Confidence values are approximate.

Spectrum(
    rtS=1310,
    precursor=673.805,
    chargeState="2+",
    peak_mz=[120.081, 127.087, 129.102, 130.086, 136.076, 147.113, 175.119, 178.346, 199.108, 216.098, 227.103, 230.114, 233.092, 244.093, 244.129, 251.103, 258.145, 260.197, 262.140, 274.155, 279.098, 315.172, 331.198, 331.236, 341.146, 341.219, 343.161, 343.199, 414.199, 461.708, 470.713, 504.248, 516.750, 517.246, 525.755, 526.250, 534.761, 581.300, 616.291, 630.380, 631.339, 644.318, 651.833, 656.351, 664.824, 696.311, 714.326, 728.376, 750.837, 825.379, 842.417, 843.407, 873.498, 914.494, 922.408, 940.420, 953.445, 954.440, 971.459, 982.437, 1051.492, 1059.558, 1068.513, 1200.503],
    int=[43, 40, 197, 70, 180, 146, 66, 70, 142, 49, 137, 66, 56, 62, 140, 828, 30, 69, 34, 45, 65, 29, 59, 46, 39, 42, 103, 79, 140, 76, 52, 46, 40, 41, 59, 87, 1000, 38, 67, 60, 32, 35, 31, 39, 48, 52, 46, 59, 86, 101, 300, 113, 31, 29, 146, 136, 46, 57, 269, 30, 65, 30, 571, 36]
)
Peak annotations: y1 +K (147.113), y2 +D (262.140), y4 +RY (581.300), y5 +F (728.376), y6 +N (842.417), y7 +E (971.459), y8 +P (1068.513), y8^2+ (534.761), y9^2+ +Y (616.291), b2 +DY (279.098), b7 (922.408), b7^2+ (461.708), b9 +YD (1200.503), y1-18 (129.102), y1-17 (130.086), y2-18 (244.129), y7-18 (953.445), y7-17 (954.440), y8-17 (1051.492), y8-18^2+ (525.755), y8-17^2+ (526.250), a2 (251.103), int PE-28 (199.108), int EN-28 (216.098), int PE (227.103), int EN (244.093), int PEN (341.146), int PENFR (644.318), imm. F (120.081), imm. Y (136.076)
Interpretation: DYPENFRYDK
How sure: 99%
Formula: C61H83N15O20 | Calculated mass: 1345.5939 Da | Share of listed intensity explained: 72% | Bonds covered: 9 of 9 | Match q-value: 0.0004 | Residues the ladder does not order: none

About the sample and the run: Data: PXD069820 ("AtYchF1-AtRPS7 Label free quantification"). Sample organism: Arabidopsis thaliana. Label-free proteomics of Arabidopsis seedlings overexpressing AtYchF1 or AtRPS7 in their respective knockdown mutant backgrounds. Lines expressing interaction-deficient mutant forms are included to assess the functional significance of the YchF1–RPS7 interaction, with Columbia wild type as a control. Sample conditions: material: whole seedlings; time: 11 days old. Enzymatic digestion was performed using trypsin. How were the spectra acquired? On Orbitrap Fusion Lumos, using HCD.